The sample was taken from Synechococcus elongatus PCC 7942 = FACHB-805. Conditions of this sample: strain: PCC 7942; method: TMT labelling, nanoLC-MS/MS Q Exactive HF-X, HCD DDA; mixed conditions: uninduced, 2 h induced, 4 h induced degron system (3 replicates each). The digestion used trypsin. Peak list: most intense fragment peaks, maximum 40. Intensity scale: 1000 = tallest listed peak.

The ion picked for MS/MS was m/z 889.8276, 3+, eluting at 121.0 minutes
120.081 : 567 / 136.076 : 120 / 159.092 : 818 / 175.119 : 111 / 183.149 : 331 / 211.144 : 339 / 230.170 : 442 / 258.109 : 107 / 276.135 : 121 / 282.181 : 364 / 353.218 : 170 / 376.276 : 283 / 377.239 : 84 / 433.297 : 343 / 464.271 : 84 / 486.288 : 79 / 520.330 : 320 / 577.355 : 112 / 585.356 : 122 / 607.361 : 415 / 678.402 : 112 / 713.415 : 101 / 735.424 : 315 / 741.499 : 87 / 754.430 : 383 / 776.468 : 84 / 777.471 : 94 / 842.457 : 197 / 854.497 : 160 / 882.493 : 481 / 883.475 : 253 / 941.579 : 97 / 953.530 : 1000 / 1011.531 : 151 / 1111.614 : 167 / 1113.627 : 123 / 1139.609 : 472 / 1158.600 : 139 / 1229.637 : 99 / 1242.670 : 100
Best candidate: [+229.1629]-QQVQELTQQLEGDAEGLLGLLR (good, 90%)
Modified residues: a TMT 6/10/11-plex tag on the N-terminus
Calculated monoisotopic mass: 2666.4442 Da
Precursor mass error: +6.3 ppm
Matched intensity: 15%
Backbone bonds with an ion: 9 of 21
Protein: Uncharacterized protein (Synpcc7942_0293, Q31RJ4)
Protein's organism: Synechococcus elongatus
Neutral mass: 2666.461 Da
Order taken from the database: Q1-Q2, L6-L10, G12-D13, A14-E15, G16-L21
Fragment ions: tag ion = 230.170, b5 = 842.457, y11 = 1113.627, b3 = 585.356, y1 = 175.119, b4 = 713.415, y12 = 1242.670, y9 = 941.579, y7 = 741.499, b2 = 486.288